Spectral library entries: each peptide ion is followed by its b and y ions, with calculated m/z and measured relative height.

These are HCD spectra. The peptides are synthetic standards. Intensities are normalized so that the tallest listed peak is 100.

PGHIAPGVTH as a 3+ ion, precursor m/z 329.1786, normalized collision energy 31
146.574 : 2 [b3++]
155.081 : 14 [b2]
156.077 : 52 [y1]
203.116 : 3 [b4++]
238.634 : 2 [b5++]
255.637 : 27 [y5++]
257.124 : 36 [y2]
292.140 : 100 [b3]
356.193 : 5 [y3]
405.224 : 16 [b4]
413.214 : 20 [y4]
476.262 : 4 [b5]
510.267 : 14 [y5]

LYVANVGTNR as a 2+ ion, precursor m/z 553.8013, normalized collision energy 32
175.119 : 4 [y1]
277.155 : 99 [b2]
289.162 : 2 [y2]
376.223 : 19 [b3]
390.210 : 4 [y3]
415.728 : 1 [y8++]
447.231 : 52 [y4]
497.259 : 2 [y9++]
546.299 : 19 [y5]
561.303 : 2 [b5]
660.342 : 46 [y6]
731.379 : 95 [y7]
830.448 : 100 [y8]
993.511 : 14 [y9]

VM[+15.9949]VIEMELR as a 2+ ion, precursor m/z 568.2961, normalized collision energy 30
175.119 : 8 [y1]
247.111 : 56 [b2]
288.203 : 11 [y2]
346.180 : 23 [b3]
417.246 : 4 [y3]
459.264 : 3 [b4]
518.762 : 7 [y8++]
548.286 : 15 [y4]
677.329 : 39 [y5]
790.413 : 56 [y6]
889.481 : 100 [y7]
1036.517 : 4 [y8]

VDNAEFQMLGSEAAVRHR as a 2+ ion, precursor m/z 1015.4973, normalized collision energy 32
175.119 : 39 [y1]
312.178 : 12 [y2]
329.146 : 6 [b3]
400.183 : 3 [b4]
468.279 : 3 [y3]
529.225 : 5 [b5]
613.825 : 3 [y11++]
676.294 : 2 [b6]
677.854 : 6 [y12++]
709.422 : 6 [y6]
751.388 : 18 [y13++]
804.352 : 4 [b7]
815.910 : 3 [y14++]
851.428 : 5 [y15++]
908.450 : 100 [y16++]
935.393 : 3 [b8]
965.963 : 4 [y17++]
982.518 : 8 [y9]
1226.642 : 3 [y11]
1855.876 : 5 [b17]

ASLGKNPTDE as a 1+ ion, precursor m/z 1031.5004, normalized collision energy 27
272.160 : 1 [b3]
329.182 : 10 [b4]
364.135 : 1 [y3]
457.277 : 28 [b5]
461.188 : 18 [y4]
571.320 : 100 [b6]
575.231 : 19 [y5]
668.373 : 4 [b7]
703.326 : 6 [y6]
760.347 : 11 [y7]
769.420 : 6 [b8]
873.431 : 8 [y8]
884.447 : 19 [b9]
960.463 : 2 [y9]